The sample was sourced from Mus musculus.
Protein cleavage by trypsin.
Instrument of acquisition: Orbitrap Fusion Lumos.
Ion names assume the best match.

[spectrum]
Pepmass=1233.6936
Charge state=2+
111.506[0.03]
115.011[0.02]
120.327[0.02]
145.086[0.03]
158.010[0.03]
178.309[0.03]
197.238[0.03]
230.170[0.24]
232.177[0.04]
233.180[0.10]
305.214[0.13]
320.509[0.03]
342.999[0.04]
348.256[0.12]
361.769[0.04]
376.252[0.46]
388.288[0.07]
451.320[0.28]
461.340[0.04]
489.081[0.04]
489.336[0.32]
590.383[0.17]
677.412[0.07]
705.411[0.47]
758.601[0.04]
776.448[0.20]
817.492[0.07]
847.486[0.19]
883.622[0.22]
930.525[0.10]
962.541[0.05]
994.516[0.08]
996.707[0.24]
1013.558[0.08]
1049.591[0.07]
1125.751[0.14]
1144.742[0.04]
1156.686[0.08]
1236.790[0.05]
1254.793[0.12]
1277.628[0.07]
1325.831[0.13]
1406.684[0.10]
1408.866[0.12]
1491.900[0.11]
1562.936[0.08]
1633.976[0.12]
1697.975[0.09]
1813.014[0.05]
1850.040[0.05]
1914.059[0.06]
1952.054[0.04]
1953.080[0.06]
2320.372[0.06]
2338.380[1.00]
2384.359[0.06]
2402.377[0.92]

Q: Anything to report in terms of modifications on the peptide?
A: Yes, list a TMTpro tag on the N-terminus, oxidation on M7, oxidation on M8, a TMTpro tag on K13 and a TMTpro tag on K14.

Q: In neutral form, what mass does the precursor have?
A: First m/z − 1.00728, then × 2: 2465.373 Da.

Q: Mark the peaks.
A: 305.21: intact tag; 348.26: a(1); 376.25: b(1); 451.32: y(1); 461.34: a(2); 489.34: b(2); 590.38: b(3); 677.41: a(4); 705.41: b(4); 776.45: b(5); 847.49: b(6); 883.62: y(2); 930.53: b(7)-64; 994.52: b(7); 996.71: y(3); 1125.75: y(4); 1236.79: y(5)-18; 1254.79: y(5); 1325.83: y(6); 1406.68: b(11)-64; 1408.87: y(7)-64; 1697.98: y(10)-64; 1813.01: y(11)-64; 1914.06: y(12)-64; 1952.05: b(13)-64

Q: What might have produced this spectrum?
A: [+304.2071]-AITDAAM[+15.9949]M[+15.9949]AEELK[+304.2071]K[+304.2071], 99%

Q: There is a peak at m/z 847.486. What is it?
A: Peak at m/z 847.486, assigned b(6): the first 6 residues (AITDAA), charge 1+.

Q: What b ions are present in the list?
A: b1, b2, b3, b4, b5, b6 and b7.

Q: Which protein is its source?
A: Myosin-2 (Myh2, G3UW82), residues 1765 to 1778 (shared; other genes: 8).

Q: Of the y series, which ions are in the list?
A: y1, y2, y3, y4, y5 and y6.